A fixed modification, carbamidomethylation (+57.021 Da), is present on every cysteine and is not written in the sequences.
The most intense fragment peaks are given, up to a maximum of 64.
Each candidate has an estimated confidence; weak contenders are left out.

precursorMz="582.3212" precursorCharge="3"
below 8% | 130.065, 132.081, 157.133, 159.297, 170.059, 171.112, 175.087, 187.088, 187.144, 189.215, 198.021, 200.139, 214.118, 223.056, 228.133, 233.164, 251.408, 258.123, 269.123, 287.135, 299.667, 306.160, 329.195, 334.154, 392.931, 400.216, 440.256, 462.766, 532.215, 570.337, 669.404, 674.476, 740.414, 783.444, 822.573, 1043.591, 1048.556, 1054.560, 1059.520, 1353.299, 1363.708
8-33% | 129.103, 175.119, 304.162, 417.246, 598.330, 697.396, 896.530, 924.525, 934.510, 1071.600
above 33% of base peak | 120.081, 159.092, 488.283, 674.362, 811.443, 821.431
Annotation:
175.119: y1 +R
304.162: y2 +E
417.246: y3 +L
488.283: y4 +A
674.362: y5 +W
821.431: y6 +F
934.510: y7 +L
1048.556: y8 +N
329.195: b3 +ATR
598.330: b6 +PTA
299.667: b6²⁺
697.396: b7 +V
811.443: b8 +N
924.525: b9 +L
462.766: b9²⁺
1071.600: b10 +F
287.135: y2-NH3
400.216: y3-NH3
1054.560: b10-NH3
570.337: a6
669.404: a7
783.444: a8
896.530: a9
171.112: int AV
200.139: int NL-CO
214.118: int VN
228.133: int NL
258.123: int WA
306.160: int FW-CO
334.154: int FW
120.081: immonium F
159.092: immonium W
Possible sequences:
* ATRPTAVNLFWALER: firm, 99%
PTMs: none
Calculated monoisotopic mass: 1743.9420 Da
Backbone bonds with an ion: 10 of 14
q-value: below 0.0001
Protein: Putative methylthioribose-1-phosphate isomerase (mtnA, A0A060HVE8)
Protein's organism: Nitrososphaera viennensis
Observed mass: 1743.942 Da
Residues whose order the peaks leave open: A1-R3, P4-A6

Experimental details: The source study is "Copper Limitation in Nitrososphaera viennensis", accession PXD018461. The sample was taken from Nitrososphaera viennensis EN76. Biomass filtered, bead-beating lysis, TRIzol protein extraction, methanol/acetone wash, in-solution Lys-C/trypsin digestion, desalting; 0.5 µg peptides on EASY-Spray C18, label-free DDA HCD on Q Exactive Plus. Recorded for this sample: strain: EN76; material: cells; treatment: copper limitation (TETA chelator); time: 13 days; extract: TRIzol protein extract. The digest was prepared with trypsin. MS used: Q Exactive Plus. Multiply charged fragments may be listed at their singly charged m/z, since the data were charge-deconvoluted.